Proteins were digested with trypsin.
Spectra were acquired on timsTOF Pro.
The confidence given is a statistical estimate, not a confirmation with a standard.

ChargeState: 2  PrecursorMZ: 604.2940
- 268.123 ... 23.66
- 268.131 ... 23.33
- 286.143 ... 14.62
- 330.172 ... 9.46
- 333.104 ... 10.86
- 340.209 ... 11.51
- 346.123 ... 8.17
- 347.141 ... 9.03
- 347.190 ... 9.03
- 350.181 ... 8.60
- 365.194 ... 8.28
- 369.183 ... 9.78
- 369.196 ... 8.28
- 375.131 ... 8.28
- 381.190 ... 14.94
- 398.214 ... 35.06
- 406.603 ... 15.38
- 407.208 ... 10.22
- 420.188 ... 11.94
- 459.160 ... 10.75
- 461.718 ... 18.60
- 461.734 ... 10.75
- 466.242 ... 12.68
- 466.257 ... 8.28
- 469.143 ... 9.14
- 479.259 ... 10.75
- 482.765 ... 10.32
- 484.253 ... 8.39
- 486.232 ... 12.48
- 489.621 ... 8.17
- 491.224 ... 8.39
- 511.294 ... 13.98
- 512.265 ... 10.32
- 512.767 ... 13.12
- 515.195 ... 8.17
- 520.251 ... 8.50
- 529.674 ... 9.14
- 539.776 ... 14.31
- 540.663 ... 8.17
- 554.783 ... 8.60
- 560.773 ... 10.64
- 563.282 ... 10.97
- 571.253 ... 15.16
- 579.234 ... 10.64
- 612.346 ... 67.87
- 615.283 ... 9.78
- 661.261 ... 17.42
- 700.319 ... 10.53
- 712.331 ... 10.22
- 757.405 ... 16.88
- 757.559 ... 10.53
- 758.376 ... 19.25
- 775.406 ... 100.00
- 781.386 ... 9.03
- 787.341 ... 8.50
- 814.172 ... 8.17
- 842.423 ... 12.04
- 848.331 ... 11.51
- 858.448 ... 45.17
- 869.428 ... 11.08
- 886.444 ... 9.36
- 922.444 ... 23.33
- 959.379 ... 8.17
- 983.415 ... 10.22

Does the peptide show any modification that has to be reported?
Yes, oxidation on M4.

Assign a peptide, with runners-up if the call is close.
EGVM(+15.99)YTINHK
Estimated probability: 99%
Other possibilities: none close

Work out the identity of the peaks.
268.131: b_3-H2O | 286.143: b_3 | 365.194: internal-INH | 381.190: y_3-NH3 | 398.214: y_3 | 461.734: y_7 2+ | 466.242: internal-TINH | 511.294: y_4 | 539.776: y_9 2+ | 612.346: y_5 | 757.405: y_6-H2O | 758.376: y_6-NH3 | 775.406: y_6 | 858.448: y_7-CH4SO | 922.444: y_7

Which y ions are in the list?
y3, y4, y5, y6, y7 and y9.

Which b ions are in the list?
b3.